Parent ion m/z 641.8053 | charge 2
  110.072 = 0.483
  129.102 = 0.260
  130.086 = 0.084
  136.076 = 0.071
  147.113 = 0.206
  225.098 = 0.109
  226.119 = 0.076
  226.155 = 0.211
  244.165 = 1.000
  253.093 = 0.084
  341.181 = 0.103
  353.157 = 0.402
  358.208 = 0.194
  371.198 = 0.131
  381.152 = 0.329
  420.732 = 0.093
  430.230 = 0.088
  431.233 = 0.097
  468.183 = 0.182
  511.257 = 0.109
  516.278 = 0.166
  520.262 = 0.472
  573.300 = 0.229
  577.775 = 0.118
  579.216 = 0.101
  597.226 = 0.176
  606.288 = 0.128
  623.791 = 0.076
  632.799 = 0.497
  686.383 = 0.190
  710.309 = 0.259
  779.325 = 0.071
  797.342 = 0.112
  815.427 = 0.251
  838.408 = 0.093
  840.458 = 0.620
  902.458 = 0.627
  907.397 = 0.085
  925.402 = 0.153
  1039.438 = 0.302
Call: AGDHSELSQNPK (very strong, 99%)
Calculated monoisotopic mass: 1281.5949 Da; Precursor neutral mass: 1281.596 Da; Order not shown by the fragments: none
Peak identities: 110.07 H immonium, 129.10 y(1)-H2O, 130.09 y(1)-NH3, 147.11 y(1), 225.10 internal HS, 226.16 y(2)-H2O, 244.17 y(2), 253.09 internal DH, 341.18 y(3)-NH3, 353.16 a(4), 358.21 y(3), 381.15 b(4), 468.18 b(5), 511.26 y(9)-H2O++, 520.26 y(9)++, 573.30 y(5), 577.78 y(10)++, 579.22 b(6)-H2O, 597.23 b(6), 606.29 y(11)++, 632.80 prec-H2O++, 686.38 y(6), 710.31 b(7), 779.33 b(8)-H2O, 797.34 b(8), 815.43 y(7), 902.46 y(8), 907.40 b(9)-H2O, 925.40 b(9), 1039.44 b(10)

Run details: Sample source (organism): Homo sapiens. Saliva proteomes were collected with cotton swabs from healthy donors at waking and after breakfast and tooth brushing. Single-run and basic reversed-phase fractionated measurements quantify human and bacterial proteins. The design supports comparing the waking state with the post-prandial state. Recorded for this sample: material: saliva; clinical group: healthy; fraction: 8. Proteolysis was carried out with trypsin. The experiment used HCD for fragmentation.